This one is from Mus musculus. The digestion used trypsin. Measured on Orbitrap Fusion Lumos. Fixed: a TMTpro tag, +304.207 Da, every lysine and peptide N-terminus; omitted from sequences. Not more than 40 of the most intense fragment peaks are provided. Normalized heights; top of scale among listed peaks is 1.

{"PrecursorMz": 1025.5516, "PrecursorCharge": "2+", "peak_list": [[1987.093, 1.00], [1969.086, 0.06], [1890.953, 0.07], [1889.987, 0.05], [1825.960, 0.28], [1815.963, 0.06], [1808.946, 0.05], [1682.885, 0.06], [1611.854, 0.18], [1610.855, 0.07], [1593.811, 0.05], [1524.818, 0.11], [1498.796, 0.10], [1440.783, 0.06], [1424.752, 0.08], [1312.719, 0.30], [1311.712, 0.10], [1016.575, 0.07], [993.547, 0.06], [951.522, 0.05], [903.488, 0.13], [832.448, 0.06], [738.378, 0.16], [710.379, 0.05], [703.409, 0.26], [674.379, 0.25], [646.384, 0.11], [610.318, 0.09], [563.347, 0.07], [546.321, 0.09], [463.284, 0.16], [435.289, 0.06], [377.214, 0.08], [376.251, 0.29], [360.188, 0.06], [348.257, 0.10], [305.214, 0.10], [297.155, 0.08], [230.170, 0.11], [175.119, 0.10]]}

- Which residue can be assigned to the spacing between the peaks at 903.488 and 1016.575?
  Between the peaks lies a gap of 113.087, matching leucine or isoleucine (L/I), for which the residue mass is 113.084.

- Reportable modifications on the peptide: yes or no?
  Yes, as follows: oxidation on M3.

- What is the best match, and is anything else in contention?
  ASM[Oxidation]QPAQIAEGVGITTR [near certain]

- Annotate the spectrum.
  175.119 (y1) | 377.214 (y3) | 646.384 (y6) | 703.409 (y7) | 832.448 (y8) | 903.488 (y9) | 1016.575 (y10) | 1312.719 (y13) | 1440.783 (y14) | 376.251 (b1) | 463.284 (b2) | 610.318 (b3) | 738.378 (b4) | 360.188 (y3-NH3) | 1610.855 (y16-CH4SO) | 546.321 (b3-CH4SO) | 674.379 (b4-CH4SO) | 348.257 (a1) | 435.289 (a2) | 710.379 (a4) | 993.547 (p-CH4SO++) | 297.155 (internal QPA) | 305.214 (intact tag)

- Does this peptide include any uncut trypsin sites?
  No, none.

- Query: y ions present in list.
  y1, y3, y6, y7, y8, y9, y10, y13 and y14.

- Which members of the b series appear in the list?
  b1, b2, b3 and b4.

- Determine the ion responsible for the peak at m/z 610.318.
  It is b3 at m/z 610.318: the first 3 residues (ASM), charge 1+.